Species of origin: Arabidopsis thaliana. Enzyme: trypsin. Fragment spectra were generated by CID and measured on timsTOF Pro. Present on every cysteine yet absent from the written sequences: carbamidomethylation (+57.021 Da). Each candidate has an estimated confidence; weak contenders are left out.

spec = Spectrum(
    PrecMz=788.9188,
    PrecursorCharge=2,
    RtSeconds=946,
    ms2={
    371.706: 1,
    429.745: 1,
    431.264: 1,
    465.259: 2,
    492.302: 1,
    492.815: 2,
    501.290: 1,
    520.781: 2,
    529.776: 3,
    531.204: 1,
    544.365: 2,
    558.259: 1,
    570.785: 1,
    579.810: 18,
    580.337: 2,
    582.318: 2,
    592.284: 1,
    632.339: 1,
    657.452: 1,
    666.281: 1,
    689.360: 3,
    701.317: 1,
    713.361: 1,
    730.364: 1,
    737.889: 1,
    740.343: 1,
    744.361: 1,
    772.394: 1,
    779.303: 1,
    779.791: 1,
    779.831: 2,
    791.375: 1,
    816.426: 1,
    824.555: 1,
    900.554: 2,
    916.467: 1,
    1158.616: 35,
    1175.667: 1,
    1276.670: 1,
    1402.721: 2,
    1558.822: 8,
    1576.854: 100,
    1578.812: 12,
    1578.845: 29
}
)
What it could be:
- KADSSSTQDILQKR, probability 90%
Error: +0.9 ppm
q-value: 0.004
Assigned peaks: y3 431.264, y8²⁺ 501.290, y4 544.365, b6-H2O 558.259, y10-NH3²⁺ 579.810, y5 657.452, y12²⁺ 689.360, y10-NH3 1158.616, y10 1175.667, b13 1402.721